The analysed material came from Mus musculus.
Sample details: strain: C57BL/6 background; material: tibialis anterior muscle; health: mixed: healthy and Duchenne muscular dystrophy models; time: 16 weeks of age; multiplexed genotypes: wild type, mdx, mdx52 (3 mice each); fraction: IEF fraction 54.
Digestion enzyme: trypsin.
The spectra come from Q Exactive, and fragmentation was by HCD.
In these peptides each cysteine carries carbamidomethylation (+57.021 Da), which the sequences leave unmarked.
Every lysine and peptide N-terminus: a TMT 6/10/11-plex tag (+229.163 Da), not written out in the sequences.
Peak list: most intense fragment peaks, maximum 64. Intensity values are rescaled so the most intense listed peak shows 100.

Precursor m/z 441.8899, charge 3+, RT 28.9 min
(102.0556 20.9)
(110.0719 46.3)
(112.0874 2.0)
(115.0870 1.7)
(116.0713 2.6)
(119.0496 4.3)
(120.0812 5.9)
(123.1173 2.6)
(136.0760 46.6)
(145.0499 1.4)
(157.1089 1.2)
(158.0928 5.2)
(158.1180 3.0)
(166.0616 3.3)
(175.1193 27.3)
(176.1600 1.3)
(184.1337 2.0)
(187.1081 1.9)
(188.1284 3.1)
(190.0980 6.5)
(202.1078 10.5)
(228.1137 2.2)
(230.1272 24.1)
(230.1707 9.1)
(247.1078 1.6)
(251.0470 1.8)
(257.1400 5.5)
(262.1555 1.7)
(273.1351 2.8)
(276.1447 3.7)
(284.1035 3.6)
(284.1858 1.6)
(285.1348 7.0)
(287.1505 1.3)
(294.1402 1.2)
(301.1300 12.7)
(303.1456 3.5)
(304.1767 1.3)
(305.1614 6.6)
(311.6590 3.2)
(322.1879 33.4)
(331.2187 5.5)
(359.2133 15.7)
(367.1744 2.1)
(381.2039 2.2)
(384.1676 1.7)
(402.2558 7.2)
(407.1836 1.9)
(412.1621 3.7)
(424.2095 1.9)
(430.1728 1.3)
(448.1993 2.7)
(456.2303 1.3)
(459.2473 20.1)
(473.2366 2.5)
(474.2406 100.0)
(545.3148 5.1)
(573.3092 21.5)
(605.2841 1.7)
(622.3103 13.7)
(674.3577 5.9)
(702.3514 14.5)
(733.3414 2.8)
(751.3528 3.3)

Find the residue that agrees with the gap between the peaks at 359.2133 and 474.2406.
The peaks are 115.0273 apart, matching asparagine (N) with deamidation with residue mass 115.0269.

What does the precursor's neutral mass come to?
Subtract 1.00728 from the m/z and multiply the result by 3: 1322.648 Da.

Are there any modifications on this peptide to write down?
Yes, record deamidation on N2.

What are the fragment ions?
y1 +R (175.1193); y2 +F (322.1879); y3 +H (459.2473); y3(2+) (230.1272); y4 +Y (622.3103); y4(2+) (311.6590); y5 +E (751.3528); b1 +E (359.2133); b2 +N[+0.9840] (474.2406); b3 +V (573.3092); b4 +E (702.3514); y1-18 (157.1089); y1-17 (158.0928); y2-18 (304.1767); y2-17 (305.1614); y4-17 (605.2841); y4-17(2+) (303.1456); y5-18 (733.3414); y5-18(2+) (367.1744); b2-18 (456.2303); a1 (331.2187); a3 (545.3148); a4 (674.3577); int(HF-28) (257.1400); int(YH-28) (273.1351); int(HF) (285.1348); int(YH) (301.1300); int(EYH-18) (412.1621); int(EYH) (430.1728); int(YHF) (448.1993); Imm-E (102.0556); Imm-H (110.0719); Imm-R-17 (112.0874); Imm-F (120.0812); Imm-Y (136.0760); intact tag (230.1707)

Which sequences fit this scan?
#1 EN[+0.9840]VEYHFR (99%)

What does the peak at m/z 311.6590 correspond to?
The ion y4(2+) gives the peak at m/z 311.6590; it corresponds to the last 4 residues (YHFR), charge 2+.

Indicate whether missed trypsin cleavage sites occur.
None present.

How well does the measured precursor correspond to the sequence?
Theoretical m/z 441.8892; mass error +1.6 ppm.